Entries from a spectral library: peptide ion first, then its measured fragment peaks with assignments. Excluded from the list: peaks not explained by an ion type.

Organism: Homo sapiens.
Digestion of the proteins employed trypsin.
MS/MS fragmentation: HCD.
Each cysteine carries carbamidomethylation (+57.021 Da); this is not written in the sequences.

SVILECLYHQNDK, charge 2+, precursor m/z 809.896
110.071 : 16 imm H
129.102 : 20 y1-18
130.086 : 17 y1-17
147.113 : 32 y1
159.113 : 78 a2
187.107 : 100 b2
199.180 : 22 internal-IL-28
215.139 : 16 internal-LE-28
227.175 : 17 internal-IL
243.133 : 12 internal-LE
300.191 : 79 b3
376.182 : 17 y3
413.275 : 13 b4
486.231 : 14 y4-18
487.214 : 20 y4-17
504.240 : 27 y4
641.299 : 63 y5
660.304 : 26 y10^2
716.847 : 16 y11^2
804.361 : 43 y6
917.444 : 23 y7
1060.441 : 15 y8-17
1077.476 : 52 y8
1188.506 : 18 y9-18
1206.518 : 60 y9
1319.603 : 48 y10
1432.686 : 15 y11
P(correct): 99%

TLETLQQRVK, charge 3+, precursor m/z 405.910
101.072 : 18 imm Q
102.056 : 6 imm E
129.103 : 25 y1-18
130.087 : 17 y1-17
147.113 : 24 y1
187.145 : 100 a2
197.129 : 5 b2-18
213.088 : 9 internal-ET-18
215.140 : 18 b2
231.098 : 5 internal-ET
243.134 : 5 internal-LE
321.193 : 6 y5-17^2
326.173 : 5 b3-18
386.248 : 9 y6^2
402.286 : 6 y3
436.772 : 13 y7^2
492.288 : 26 y8-18^2
501.293 : 27 y8^2
530.346 : 15 y4
557.835 : 8 y9^2
641.379 : 8 y5-17
658.402 : 24 y5
771.487 : 12 y6
872.534 : 6 y7
P(correct): 99%

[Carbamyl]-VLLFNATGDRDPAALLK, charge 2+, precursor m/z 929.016
120.081 : 24 imm F
129.102 : 27 y1-18
143.081 : 23 b1
147.113 : 42 y1
256.165 : 92 b2
260.197 : 43 y2
369.249 : 68 b3
373.280 : 18 y3
612.407 : 88 y6
671.842 : 28 b12^2
707.365 : 19 b13^2
801.436 : 16 y15^2
857.979 : 21 y16^2
858.483 : 25 y16^2 iso1
1055.584 : 18 y10
1156.633 : 19 y11
1227.664 : 23 y12
1245.620 : 100 b11
1341.711 : 40 y13
1484.754 : 36 b14
1488.777 : 43 y14
1569.833 : 13 a15
1597.837 : 36 b15
1710.908 : 15 b16
P(correct): 99%